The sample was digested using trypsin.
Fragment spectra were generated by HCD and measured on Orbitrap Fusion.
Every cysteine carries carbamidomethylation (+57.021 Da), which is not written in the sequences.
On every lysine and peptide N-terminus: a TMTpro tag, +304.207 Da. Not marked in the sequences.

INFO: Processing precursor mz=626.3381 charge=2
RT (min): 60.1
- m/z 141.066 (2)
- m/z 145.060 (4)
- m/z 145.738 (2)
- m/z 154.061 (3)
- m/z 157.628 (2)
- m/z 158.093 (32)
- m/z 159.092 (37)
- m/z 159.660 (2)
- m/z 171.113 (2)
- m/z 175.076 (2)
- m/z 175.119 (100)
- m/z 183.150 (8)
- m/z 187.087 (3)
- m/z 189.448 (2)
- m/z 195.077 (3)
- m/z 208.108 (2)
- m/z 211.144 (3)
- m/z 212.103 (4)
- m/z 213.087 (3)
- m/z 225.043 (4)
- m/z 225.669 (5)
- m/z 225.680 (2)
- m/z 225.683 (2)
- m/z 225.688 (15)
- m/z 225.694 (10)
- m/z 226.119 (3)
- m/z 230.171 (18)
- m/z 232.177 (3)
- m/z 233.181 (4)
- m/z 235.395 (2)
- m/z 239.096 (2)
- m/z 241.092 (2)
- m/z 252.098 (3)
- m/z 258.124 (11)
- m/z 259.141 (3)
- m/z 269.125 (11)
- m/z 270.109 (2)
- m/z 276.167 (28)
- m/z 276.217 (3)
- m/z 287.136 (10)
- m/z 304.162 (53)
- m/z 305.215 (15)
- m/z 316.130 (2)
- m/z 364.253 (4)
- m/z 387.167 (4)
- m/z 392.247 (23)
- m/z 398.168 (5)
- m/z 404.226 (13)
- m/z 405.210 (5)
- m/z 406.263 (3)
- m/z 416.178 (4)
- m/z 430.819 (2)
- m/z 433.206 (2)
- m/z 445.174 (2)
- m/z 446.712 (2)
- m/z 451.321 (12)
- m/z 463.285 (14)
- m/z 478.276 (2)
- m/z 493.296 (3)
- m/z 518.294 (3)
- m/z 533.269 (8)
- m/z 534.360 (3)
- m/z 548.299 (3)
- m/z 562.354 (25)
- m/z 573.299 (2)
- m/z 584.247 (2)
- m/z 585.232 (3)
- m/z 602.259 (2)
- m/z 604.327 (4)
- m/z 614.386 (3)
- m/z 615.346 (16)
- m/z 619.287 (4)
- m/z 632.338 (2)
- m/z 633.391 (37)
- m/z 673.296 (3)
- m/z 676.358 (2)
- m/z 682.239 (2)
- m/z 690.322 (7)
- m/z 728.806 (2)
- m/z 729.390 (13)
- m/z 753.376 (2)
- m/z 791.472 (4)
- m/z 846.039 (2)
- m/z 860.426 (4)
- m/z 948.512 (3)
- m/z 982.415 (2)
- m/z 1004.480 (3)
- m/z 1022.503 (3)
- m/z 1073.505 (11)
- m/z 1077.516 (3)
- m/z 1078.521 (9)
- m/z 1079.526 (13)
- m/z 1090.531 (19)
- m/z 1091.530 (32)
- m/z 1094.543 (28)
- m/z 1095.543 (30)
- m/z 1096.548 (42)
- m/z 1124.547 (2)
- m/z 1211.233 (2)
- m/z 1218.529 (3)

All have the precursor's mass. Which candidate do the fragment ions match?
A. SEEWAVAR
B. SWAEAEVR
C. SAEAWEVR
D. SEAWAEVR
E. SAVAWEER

E = SAVAWEER. How many b and y ions match? 3 for A, 3 for B, 4 for C, 3 for D and 11 for E.

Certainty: almost certain, 99%
Annotated peaks: 175.119 y1+; 304.162 y2+; 433.206 y3+; 619.287 y4+; 690.322 y5+; 860.426 y7+; 392.247 b1+; 463.285 b2+; 562.354 b3+; 633.391 b4+; 948.512 b6+; 158.093 y1-NH3+; 287.136 y2-NH3+; 416.178 y3-NH3+; 602.259 y4-NH3+; 673.296 y5-NH3+; 364.253 a1+; 534.360 a3+; 171.113 internal AV; 258.124 internal AW; 316.130 internal WE; 387.167 internal AWE; 445.174 internal WEE; 159.092 imm W; 305.215 whole tag